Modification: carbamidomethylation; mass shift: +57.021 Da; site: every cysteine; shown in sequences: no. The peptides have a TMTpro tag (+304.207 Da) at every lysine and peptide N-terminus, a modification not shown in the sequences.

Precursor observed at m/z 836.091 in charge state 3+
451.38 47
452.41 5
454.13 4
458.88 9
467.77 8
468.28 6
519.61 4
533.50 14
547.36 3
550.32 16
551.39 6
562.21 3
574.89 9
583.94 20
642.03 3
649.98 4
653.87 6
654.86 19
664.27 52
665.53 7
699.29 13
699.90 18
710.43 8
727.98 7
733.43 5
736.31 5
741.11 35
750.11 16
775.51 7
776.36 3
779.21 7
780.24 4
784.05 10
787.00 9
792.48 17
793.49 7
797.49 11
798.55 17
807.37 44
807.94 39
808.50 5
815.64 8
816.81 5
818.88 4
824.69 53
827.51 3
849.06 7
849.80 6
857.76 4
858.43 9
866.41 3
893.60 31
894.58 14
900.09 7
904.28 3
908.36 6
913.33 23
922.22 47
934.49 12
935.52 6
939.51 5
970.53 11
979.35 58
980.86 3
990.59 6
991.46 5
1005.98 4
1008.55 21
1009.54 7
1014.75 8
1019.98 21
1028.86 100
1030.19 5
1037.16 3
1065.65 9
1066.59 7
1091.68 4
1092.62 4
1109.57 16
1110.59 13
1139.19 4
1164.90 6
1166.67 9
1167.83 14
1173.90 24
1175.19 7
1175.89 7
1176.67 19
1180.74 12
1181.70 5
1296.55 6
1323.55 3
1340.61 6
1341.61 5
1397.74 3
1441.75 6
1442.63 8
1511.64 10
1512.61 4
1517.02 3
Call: EIYSHMTCATDTQNVK (near certain, 99%)
Formula: C94[13C]14H174N24[15N]4O35S2 | Monoisotopic mass: 2505.2489 Da | Share of listed intensity explained: 60%
Peak identities: y1+ 451.38 | y1+ 13C 452.41 | b6++ 533.50 | b2+ 547.36 | y2+ 550.32 | y2+ 13C 551.39 | b7++ 583.94 | b8-H2O++ 654.86 | y3+ 664.27 | b9++ 699.29 | b3+ 710.43 | b10-H2O++ 741.11 | b10++ 750.11 | y11++ 787.00 | y4+ 792.48 | y4+ 13C 793.49 | b4+ 797.49 | b11-H2O++ 798.55 | b11++ 807.37 | y5+ 893.60 | y5+ 13C 894.58 | b13++ 922.22 | b5+ 934.49 | b5+ 13C 935.52 | b14++ 979.35 | y6-H2O+ 990.59 | y6+ 1008.55 | y6+ 13C 1009.54 | b15++ 1028.86 | y15++ 1037.16 | b6+ 1065.65 | b6+ 13C 1066.59 | y7-H2O+ 1091.68 | y7+ 1109.57 | y7+ 13C 1110.59 | b7+ 1166.67 | y8+ 1180.74 | y8+ 13C 1181.70 | y9+ 1340.61 | y9+ 13C 1341.61 | b9+ 1397.74 | y10+ 1441.75

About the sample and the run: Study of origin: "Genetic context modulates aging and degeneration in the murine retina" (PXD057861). The sample under study is from Mus musculus. Recorded for this sample: material: retina; mixed conditions: nine mouse strains at 4, 12 and 18 months, both sexes, plus pooled carrier channel. Proteins were subjected to digestion with trypsin. Instrument used: Orbitrap Eclipse. Fragmentation used: CID. Fragment masses are of low resolution, good to about 0.5 m/z.